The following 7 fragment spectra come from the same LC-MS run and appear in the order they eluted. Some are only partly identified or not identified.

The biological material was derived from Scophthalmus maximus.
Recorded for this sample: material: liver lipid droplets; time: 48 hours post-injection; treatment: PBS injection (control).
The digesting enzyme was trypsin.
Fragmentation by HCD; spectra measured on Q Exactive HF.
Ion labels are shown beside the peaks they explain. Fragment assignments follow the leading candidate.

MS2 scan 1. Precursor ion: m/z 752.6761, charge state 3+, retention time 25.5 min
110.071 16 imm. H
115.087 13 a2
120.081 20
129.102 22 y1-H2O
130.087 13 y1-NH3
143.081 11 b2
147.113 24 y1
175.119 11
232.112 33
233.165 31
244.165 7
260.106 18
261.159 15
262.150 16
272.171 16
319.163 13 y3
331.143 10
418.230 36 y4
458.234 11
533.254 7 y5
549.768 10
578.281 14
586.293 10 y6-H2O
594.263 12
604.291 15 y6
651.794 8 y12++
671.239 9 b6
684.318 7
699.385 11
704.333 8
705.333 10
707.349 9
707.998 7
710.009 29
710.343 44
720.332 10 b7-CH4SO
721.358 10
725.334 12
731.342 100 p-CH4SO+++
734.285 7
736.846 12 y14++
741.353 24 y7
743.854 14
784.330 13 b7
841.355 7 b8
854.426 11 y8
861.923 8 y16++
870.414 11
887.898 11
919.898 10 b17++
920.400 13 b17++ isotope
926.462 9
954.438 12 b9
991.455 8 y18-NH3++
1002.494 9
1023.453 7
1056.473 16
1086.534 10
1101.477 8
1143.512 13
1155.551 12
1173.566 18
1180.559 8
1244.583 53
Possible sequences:
- AADM[+15.9949]EHLGIM[+31.9898]GPMIHADVGDK (55%)
- AADM[+15.9949]EHLGIMGPM[+31.9898]IHADVGDK (35%)

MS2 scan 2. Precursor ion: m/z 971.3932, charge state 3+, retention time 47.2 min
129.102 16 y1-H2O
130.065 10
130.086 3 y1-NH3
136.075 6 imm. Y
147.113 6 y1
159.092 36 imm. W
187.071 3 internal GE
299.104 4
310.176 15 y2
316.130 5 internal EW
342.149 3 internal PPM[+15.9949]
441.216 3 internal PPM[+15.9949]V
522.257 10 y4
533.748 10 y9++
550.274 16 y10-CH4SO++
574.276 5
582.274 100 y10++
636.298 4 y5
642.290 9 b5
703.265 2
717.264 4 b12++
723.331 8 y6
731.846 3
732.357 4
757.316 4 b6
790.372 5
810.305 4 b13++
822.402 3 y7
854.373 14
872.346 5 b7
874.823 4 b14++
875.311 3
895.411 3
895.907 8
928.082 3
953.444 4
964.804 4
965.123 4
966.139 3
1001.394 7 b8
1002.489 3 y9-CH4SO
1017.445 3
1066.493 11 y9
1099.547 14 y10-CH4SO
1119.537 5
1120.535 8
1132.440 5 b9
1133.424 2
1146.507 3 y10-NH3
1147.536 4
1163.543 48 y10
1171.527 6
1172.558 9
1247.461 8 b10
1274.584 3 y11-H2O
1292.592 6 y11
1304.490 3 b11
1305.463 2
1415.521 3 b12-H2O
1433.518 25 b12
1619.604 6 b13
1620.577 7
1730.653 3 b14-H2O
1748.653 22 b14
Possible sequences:
- KPDDWDDEMDGEWEPPM[+15.9949]VSNPDYK via the M+1 peak (75%)
- KPDDWDDEMDGEWEPP[+15.9949]MVSNPDYK via the M+1 peak (25%)

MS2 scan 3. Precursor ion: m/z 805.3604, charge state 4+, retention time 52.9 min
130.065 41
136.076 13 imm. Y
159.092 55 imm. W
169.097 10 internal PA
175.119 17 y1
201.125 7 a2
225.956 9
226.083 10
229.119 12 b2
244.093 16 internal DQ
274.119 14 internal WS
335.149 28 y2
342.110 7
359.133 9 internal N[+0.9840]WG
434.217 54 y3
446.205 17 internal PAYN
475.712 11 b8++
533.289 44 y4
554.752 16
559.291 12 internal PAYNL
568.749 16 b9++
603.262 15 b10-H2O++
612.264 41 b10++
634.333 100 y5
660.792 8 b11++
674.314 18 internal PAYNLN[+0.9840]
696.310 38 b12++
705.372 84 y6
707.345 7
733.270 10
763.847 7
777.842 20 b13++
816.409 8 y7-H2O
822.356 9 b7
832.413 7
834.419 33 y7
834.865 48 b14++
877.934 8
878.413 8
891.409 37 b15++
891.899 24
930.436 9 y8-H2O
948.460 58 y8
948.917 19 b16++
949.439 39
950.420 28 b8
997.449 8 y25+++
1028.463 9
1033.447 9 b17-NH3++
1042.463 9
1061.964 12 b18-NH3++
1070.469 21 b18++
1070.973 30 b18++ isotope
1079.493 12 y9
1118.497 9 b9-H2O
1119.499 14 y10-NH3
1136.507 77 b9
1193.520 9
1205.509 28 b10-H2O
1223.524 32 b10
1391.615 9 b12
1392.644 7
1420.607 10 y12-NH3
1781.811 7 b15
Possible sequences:
- VEFHHGDQWSPAYNLN[+0.9840]WGMNEATVVC[+57.0215]R (85%)
Order not fixed by the main ion series: V1-E2, F3-D7, W17-G18

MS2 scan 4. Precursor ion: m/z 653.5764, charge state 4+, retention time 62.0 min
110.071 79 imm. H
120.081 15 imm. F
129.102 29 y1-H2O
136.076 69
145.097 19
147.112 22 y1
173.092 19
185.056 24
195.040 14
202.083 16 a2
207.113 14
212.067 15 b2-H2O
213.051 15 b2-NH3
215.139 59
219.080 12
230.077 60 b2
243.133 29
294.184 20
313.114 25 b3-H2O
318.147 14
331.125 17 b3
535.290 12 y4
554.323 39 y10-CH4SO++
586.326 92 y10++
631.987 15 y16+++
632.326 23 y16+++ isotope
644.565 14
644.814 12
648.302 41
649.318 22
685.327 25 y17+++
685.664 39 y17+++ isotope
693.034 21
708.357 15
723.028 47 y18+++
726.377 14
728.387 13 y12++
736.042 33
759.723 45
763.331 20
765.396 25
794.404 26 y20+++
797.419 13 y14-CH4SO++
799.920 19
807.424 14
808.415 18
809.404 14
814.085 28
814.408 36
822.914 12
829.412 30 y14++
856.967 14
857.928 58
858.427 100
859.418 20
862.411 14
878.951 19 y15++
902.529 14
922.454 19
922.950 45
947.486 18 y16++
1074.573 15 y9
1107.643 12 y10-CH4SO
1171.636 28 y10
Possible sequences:
- DNTLIC[+57.0215]HVSDFHPPDITIQLM[+15.9949]K via the M+1 peak (99%)
Order not fixed by the main ion series: D1-N2, S9-D10, F11-H12, P14-I18, Q19-M21

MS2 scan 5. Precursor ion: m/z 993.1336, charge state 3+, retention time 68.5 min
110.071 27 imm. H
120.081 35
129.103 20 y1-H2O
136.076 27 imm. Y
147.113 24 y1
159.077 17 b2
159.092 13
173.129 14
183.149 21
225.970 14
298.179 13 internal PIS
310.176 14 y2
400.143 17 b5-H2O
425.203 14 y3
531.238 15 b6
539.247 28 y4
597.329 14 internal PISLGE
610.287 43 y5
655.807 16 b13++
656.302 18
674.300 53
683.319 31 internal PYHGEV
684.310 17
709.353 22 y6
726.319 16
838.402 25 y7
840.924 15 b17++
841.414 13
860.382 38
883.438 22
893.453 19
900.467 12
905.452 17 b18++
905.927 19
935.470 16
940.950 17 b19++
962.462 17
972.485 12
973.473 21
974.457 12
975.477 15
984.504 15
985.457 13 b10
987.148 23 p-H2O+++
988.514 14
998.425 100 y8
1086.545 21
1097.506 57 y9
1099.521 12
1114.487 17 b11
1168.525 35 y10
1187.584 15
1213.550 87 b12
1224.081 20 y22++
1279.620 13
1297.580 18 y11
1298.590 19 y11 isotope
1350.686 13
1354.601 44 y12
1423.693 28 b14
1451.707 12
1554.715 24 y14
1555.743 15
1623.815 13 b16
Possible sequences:
- SASN[+0.9840]GIPYHGEVPISLGEAVC[+57.0215]EVANDYK (95%)
Order not fixed by the main ion series: S1-A2, S3-I6, P7-G10, S15-L16

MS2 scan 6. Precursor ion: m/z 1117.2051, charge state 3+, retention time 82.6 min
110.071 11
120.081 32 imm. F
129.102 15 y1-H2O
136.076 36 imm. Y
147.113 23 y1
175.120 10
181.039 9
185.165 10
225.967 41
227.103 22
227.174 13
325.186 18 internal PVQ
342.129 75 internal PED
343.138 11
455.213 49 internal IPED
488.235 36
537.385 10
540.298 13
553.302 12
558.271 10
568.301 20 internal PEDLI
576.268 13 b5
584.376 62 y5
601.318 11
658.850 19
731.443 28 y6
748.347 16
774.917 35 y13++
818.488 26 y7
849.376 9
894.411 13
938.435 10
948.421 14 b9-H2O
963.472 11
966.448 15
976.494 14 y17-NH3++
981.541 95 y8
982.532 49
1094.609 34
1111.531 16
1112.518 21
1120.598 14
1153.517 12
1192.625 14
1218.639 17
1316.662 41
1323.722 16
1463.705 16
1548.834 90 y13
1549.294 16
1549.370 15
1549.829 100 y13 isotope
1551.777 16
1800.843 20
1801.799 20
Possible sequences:
- EGEFISM[+15.9949]GVNAGGN[+0.9840]SYGIPEDLIYSFPVQIK via the M+1 peak (45%)
- EGEFISM[+15.9949]GVN[+0.9840]AGGNSYGIPEDLIYSFPVQIK via the M+1 peak (40%)
- EGEFISM[+15.9949]GVNAGGNSYGIPEDLIYSFPVQIK via the M+2 peak (5%)

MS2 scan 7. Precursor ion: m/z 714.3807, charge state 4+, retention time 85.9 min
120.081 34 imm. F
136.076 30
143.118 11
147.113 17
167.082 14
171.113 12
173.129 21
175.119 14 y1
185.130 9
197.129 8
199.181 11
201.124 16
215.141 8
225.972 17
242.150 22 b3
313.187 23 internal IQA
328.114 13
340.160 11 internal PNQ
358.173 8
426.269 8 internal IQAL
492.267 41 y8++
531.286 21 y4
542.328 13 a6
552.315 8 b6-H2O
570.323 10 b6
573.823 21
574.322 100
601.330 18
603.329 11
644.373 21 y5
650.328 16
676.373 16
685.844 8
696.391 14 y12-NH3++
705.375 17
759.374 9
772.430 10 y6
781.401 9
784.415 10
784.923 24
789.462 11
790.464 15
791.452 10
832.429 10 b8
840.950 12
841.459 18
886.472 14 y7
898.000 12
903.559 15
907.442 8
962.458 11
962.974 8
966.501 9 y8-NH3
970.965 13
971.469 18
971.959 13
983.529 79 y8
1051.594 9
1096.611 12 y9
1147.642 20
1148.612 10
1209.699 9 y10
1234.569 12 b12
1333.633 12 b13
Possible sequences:
- AAVNTLFN[+0.9840]GTDEVIQALLPNQLENIR (95%)
Order not fixed by the main ion series: A1-V3, N4-L6, F7-N8, G9-E12, I14-A16, E23-I25